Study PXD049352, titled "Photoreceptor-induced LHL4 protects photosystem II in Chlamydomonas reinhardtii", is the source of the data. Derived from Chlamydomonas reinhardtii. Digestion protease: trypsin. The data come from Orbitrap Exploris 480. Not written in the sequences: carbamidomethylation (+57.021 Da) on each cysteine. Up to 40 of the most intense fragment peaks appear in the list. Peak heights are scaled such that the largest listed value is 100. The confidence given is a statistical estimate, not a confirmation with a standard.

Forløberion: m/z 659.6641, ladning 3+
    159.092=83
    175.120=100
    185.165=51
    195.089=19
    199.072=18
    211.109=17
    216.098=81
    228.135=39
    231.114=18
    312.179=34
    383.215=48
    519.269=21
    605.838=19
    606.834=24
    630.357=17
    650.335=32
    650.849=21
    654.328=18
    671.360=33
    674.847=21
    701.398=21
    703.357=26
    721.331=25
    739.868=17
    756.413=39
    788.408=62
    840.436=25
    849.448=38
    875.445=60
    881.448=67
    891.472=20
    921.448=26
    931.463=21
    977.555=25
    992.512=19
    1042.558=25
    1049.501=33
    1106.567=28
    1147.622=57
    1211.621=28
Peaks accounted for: 175.120 (y1 +R) | 312.179 (y2 +H) | 383.215 (y3 +A) | 977.555 (y8) | 1211.621 (y10 +SM[Oxidation]) | 674.847 (y11²⁺ +H) | 703.357 (y12²⁺ +G) | 788.408 (y14²⁺ +GI) | 881.448 (y15²⁺ +W) | 216.098 (b2 +TN) | 1147.622 (y10-CH4SO) | 671.360 (y12-CH4SO²⁺) | 756.413 (y14-CH4SO²⁺) | 849.448 (y15-CH4SO²⁺) | 199.072 (b2-NH3) | 195.089 (internal GH) | 228.135 (internal GIG) | 159.092 (immonium W)
Possible identities:
* TNWGIGHSM[Oxidation]KEILE[Dehydrated]AHR (0.45)
* TNWGIGHSM[Oxidation]KE[Dehydrated]ILEAHR (0.40)
The doubt is over which residue is modified.
Protein match: Photosystem I P700 chlorophyll a apoprotein A1 (psaA, P12154)
Neutral mass: 1975.970 Da